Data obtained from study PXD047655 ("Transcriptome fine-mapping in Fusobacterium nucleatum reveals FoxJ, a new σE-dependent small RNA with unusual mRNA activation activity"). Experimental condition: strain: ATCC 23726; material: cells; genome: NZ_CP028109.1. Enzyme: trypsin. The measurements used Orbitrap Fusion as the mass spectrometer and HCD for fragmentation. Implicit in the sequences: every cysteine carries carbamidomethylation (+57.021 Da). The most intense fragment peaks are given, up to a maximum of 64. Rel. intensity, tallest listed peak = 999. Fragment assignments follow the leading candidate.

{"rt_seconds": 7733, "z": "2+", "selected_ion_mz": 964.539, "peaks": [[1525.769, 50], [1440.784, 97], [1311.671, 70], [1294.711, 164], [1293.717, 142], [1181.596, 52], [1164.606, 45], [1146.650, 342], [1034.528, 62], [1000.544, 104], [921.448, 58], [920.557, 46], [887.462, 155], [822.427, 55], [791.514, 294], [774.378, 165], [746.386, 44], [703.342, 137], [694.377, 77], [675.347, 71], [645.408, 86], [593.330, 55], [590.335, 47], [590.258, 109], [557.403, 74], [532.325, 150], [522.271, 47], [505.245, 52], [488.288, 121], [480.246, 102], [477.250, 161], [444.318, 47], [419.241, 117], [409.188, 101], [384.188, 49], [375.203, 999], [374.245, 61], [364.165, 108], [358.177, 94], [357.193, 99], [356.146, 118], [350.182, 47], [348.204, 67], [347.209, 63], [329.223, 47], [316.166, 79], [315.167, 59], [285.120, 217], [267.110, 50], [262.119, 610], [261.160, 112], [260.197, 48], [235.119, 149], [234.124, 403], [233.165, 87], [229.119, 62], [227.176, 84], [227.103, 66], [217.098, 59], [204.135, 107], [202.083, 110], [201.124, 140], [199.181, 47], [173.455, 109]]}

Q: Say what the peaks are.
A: int(LL-CO) = 199.181; int(PE) = 227.103; int(LL) = 227.176; int(FL-CO) = 233.165; a2 = 234.124; int(PH) = 235.119; y2 = 260.197; int(FL) = 261.160; b2 = 262.119; a3 = 347.209; int(PHL) = 348.204; int(PEE) = 356.146; b3-H2O = 357.193; b3-NH3 = 358.177; int(FLL) = 374.245; b3 = 375.203; int(PHLA) = 419.241; y4 = 444.318; b4 = 488.288; int(PHLAL) = 532.325; y5 = 557.403; int(PEEPH) = 590.258; int(PHLALL) = 645.408; int(PEEPHL) = 703.342; y7 = 791.514; y8 = 920.557; y10 = 1146.650; y11 = 1293.717; y11 isotope = 1294.711; y12 = 1440.784

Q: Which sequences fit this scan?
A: NFLLFFPEEPHLALLK
Assignment confidence: 99%

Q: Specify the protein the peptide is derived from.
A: YhcH/YjgK/YiaL family protein (HMPREF0397_0898, D5RCG3), residues 124 to 139.